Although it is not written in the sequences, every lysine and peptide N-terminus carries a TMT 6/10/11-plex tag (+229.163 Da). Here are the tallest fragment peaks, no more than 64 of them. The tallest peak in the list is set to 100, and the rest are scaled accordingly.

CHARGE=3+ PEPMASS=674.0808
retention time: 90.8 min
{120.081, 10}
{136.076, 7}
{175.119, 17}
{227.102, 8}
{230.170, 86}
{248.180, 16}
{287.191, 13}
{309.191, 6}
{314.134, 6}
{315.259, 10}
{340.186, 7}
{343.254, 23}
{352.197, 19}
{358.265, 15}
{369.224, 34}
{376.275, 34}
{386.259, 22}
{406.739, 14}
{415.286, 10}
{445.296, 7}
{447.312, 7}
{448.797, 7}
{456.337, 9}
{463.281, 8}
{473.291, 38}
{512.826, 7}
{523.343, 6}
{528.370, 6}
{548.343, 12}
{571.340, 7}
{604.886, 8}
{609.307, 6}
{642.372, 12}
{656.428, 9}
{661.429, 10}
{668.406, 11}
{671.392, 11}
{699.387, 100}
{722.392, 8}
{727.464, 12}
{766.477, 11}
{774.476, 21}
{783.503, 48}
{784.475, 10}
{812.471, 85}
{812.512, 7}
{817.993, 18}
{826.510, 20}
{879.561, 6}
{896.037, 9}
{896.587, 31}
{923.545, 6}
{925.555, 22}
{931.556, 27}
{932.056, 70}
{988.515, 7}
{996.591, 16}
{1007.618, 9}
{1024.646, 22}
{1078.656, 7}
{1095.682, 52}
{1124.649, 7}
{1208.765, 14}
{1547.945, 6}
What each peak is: y1 (175.119), int. PE (227.102), intact tag (230.170), b1 (287.191), int. SPE (314.134), int. PEL (340.186), y3-NH3 (352.197), a2 (358.265), y3 (369.224), b2 (386.259), int. GK (415.286), a3 (445.296), y6 2+ (448.797), b3 (473.291), y7 2+ (512.826), int. LGK (528.370), y8 2+ (548.343), y9 2+ (604.886), int. QLGK (656.428), y10 2+ (661.429), precursor-NH3 3+ (668.406), a5 (671.392), b5 (699.387), y5-NH3 (766.477), y12 2+ (774.476), y5 (783.503), a6 (784.475), b6 (812.471), y13 2+ (817.993), b12 2+ (826.510), y6-NH3 (879.561), y6 (896.587), b7 (925.555), b8 (996.591), y7-NH3 (1007.618), y7 (1024.646), y8-NH3 (1078.656), y8 (1095.682), b9 (1124.649), y9 (1208.765), y12 (1547.945)
Hits:
1. GVSPELIAQLGKPPR, 99%
Modified residues: only the fixed ones; Calculated mass: 2019.2246 Da; Backbone bonds with an ion: 11 of 14; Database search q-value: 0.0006; Protein: GM13341p (Dmel\CG2100, Q9VNH2); Location: 39-53; Taxon: Drosophila melanogaster; Residues whose order the peaks leave open: P4-E5, G11-K12

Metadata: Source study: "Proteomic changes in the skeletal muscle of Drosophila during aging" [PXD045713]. The origin of the sample is Drosophila melanogaster. Sample conditions: run type: fraction series; strain: w1118; material: thorax (skeletal muscle), male; mixed conditions: age 1 week and 8 weeks; fraction: 7. Proteins were proteolysed with trypsin. Data were collected with HCD fragmentation on Orbitrap Fusion.